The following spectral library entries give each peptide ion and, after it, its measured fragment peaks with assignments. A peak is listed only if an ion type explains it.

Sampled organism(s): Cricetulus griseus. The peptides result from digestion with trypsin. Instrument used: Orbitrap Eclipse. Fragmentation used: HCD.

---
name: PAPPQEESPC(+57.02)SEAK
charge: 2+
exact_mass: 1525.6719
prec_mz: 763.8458
MZ: [129.10, 141.10, 147.11, 169.10, 218.15, 631.27, 670.79, 679.80, 691.31, 715.32, 778.34, 907.38, 1036.43, 1261.54, 1358.59]
rel_int: [3, 1, 1, 3, 2, 6, 1, 100, 1, 3, 1, 1, 1, 6, 2]
ion: ["y1-18", "a2", "y1", "b2", "y2", "y11(2+)", "y12-18(2+)", "y12(2+)", "y6", "y13(2+)", "y7", "y8", "y9", "y11", "y12"]
Reliability: 0.99

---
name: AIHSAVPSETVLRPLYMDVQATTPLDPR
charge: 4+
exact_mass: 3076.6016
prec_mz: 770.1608
MZ: [175.12, 185.09, 228.13, 272.17, 299.17, 322.19, 326.17, 395.20, 409.22, 462.25, 480.26, 537.78, 551.33, 579.33, 597.34, 620.28, 681.38, 698.39, 760.40, 786.45, 799.43, 867.98, 870.47, 892.46, 933.50, 982.51, 991.02, 998.53, 1040.55, 1104.58]
rel_int: [4, 4, 4, 100, 6, 11, 8, 3, 5, 7, 12, 3, 3, 35, 37, 4, 8, 12, 3, 6, 23, 12, 19, 3, 5, 4, 37, 7, 15, 5]
ion: ["y1", "int PS", "int VQ", "y2", "y5(2+)", "b3", "int PLD", "int HSAV", "b4", "b5-18", "b5", "b11-18(2+)", "a6", "b6", "y5", "int PLYMD", "b13(2+)", "y6", "b21(3+)", "b15(2+)", "y7", "b16(2+)", "y8", "b9", "b17(2+)", "b18-17(2+)", "b18(2+)", "y9", "b19(2+)", "b20(2+)"]
Reliability: 0.99